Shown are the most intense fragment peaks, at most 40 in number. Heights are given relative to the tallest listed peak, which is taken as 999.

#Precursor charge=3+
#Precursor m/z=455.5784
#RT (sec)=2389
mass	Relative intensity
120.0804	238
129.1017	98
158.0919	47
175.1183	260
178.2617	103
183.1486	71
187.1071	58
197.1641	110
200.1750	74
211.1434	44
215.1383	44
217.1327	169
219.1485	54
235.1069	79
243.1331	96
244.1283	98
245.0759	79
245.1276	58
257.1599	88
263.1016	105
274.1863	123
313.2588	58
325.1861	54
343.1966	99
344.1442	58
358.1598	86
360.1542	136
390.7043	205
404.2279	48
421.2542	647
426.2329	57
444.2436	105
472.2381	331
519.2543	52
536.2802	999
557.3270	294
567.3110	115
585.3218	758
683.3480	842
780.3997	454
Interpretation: KVDELPFDFVR (very high)
Modifications: none | Calculated mass: 1363.7136 Da | Mass error: -0.2 ppm | Matched intensity: 91% | Backbone bonds with an ion: 8 of 10 | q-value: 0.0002 | Observed mass: 1363.713 Da
Ions assigned:
Imm-F 120.0804
y1-NH3 158.0919
y1 175.1183
a2 200.1750
b2-NH3 211.1434
int EL-CO 215.1383
int PF-CO 217.1327
int FD-CO 235.1069
int EL 243.1331
int DE 245.0759
int PF 245.1276
y2-NH3 257.1599
int FD 263.1016
y2 274.1863
b3-H2O 325.1861
b3 343.1966
int VDE 344.1442
int DEL 358.1598
int PFD 360.1542
y6 2+ 390.7043
y3-NH3 404.2279
y3 421.2542
a4 444.2436
b4 472.2381
y4-NH3 519.2543
y4 536.2802
a5 557.3270
b5-H2O 567.3110
b5 585.3218
y5 683.3480
y6 780.3997

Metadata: Proteins were proteolysed with trypsin. MS instrument: Orbitrap Fusion Lumos | fragmentation: HCD.